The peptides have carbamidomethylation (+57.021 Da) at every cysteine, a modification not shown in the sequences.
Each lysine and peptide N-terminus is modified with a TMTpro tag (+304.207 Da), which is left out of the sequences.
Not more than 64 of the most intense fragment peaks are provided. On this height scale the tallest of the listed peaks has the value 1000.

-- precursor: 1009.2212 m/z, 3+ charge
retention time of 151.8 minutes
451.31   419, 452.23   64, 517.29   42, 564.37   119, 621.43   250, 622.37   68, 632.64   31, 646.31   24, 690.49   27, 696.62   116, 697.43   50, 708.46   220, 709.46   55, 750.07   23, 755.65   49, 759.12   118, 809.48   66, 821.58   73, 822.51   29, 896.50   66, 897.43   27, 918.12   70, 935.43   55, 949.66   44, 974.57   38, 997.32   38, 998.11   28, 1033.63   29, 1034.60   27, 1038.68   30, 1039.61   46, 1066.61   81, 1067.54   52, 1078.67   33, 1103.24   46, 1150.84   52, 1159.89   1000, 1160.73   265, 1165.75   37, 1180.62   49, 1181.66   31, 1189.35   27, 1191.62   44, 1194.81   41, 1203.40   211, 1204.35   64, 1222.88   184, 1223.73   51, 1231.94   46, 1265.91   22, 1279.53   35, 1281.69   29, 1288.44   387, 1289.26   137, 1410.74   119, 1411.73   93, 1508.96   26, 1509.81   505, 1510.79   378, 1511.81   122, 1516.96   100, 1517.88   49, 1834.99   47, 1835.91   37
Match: LDLGSNEFTEVPEVLEQLSGLK - 0.99
PTMs: only the fixed ones
Formula: C123[13C]14H223N27[15N]4O44
Error: -3.3 ppm
Explained intensity: 75%
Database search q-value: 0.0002
Source protein: Erbin (ERBIN, Q96RT1)
Residues: 189-210
Taxon: Homo sapiens
Ions assigned: 1159.89 (b18++), 1509.81 (b11), 451.31 (y1), 1288.44 (b21++), 1510.79 (b11 isotope), 621.43 (y3), 708.46 (y4), 1203.40 (b19++), 1222.88 (b20-H2O++), 564.37 (y2), 1410.74 (b10), 759.12 (y11++), 1516.96 (y11), 1411.73 (b10 isotope), 821.58 (y5), 918.12 (b14++), 622.37 (y3 isotope), 452.23 (y1 isotope), 709.46 (y4 isotope), 755.65 (b11++), 1180.62 (b8), 1517.88 (y11 isotope), 1834.99 (b14), 1103.24 (b17++), 949.66 (y6), 1191.62 (y8), 997.32 (y15++), 974.57 (b15++), 1835.91 (b14 isotope), 1078.67 (y7), 1033.63 (b7), 1281.69 (b9), 822.51 (y5 isotope), 690.49 (y4-H2O), 750.07 (y11-H2O++)

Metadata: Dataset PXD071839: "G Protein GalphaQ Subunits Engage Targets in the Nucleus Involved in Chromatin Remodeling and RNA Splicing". Origin (species): Homo sapiens. The protein sample was treated with trypsin for digestion. Run on Orbitrap Fusion, fragmented with CID. The fragment scans are low resolution (about ±0.5 m/z).